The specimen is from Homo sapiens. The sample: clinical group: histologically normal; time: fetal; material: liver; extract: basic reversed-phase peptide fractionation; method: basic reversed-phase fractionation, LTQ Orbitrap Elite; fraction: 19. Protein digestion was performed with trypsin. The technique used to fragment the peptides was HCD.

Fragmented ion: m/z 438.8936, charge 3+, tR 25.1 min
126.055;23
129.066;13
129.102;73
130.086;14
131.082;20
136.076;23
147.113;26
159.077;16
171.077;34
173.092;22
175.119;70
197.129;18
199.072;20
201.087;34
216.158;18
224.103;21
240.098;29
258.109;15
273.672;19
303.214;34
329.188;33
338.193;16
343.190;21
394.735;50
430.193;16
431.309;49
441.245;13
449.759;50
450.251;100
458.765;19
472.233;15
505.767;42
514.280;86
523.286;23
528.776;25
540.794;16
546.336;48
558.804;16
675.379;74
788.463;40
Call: (-17.03)-QSAEQLEDKKR - firm
Error: +1.1 ppm
Share of listed intensity explained: 72%
Bond coverage: 9 of 10
Source protein: Phosphoacetylglucosamine mutase (PGM3, O95394)
Protein positions: 389-399
Protein's organism: Homo sapiens
Measured neutral mass: 1313.659 Da
Order taken from the database: Q1-S2
Peak assignments: {"y7-NH3++": 450.251, "y8-H2O++": 514.280, "y5+": 675.379, "y1+": 175.119, "y7-H2O++": 449.759, "y6++": 394.735, "y3+": 431.309, "y4+": 546.336, "y6+": 788.463, "a2+": 171.077, "y2+": 303.214, "internal-AE": 201.087, "y5-H2O++": 329.188, "internal-EQ-H2O": 240.098, "y8++": 523.286, "internal-AE-CO": 173.092, "b2+": 199.072, "internal-SA-CO": 131.082, "y4++": 273.672, "y7++": 458.765, "y3++": 216.158, "y9++": 558.804, "y5++": 338.193, "internal-SA": 159.077, "internal-EQ": 258.109}